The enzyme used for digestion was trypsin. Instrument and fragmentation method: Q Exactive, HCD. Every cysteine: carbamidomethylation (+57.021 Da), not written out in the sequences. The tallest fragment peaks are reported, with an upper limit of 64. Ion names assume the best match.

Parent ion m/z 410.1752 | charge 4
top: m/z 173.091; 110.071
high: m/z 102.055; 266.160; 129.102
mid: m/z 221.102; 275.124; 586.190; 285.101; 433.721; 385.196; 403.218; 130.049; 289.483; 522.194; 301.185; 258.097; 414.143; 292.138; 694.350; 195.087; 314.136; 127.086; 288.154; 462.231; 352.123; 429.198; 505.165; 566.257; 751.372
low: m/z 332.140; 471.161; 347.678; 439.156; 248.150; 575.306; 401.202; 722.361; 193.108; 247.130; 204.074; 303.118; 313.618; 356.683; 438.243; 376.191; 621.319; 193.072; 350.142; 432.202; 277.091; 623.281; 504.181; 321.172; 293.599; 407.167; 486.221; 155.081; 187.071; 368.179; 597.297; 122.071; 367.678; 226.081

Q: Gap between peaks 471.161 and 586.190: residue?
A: The gap is 115.029, which matches aspartate (D), residue mass 115.027.

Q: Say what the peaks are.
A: 173.091 (y2+ +PG), 301.185 (y3+ +K), 438.243 (y4+ +H), 575.306 (y5+ +H), 288.154 (y5++), 356.683 (y6++ +H), 385.196 (y7++ +G), 433.721 (y8++ +P), 289.483 (y8+++), 462.231 (y9++ +G), 285.101 (b2+ +M(ox)H), 414.143 (b3+ +E), 471.161 (b4+ +G), 586.190 (b5+ +D), 293.599 (b5++), 155.081 (y2-H2O+), 221.102 (b2-CH4SO+), 350.142 (b3-CH4SO+), 407.167 (b4-CH4SO+), 522.194 (b5-CH4SO+), 187.071 (int. EG), 195.087 (int. GH), 247.130 (int. HH-CO), 266.160 (int. HK), 275.124 (int. HH), 292.138 (int. PGH), 403.218 (int. HHK), 429.198 (int. PGHH), 439.156 (int. HEGD), 566.257 (int. PGHHH), 694.350 (int. PGHHHK), 102.055 (immonium E), 110.071 (immonium H)

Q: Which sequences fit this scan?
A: M(ox)HEGDEGPGHHHKPG, probability 98%

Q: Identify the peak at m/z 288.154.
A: For m/z 288.154, the assignment is y5++: the last 5 residues (HHKPG), charge 2+.

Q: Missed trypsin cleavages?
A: None.

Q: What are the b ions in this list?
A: b2, b3, b4 and b5.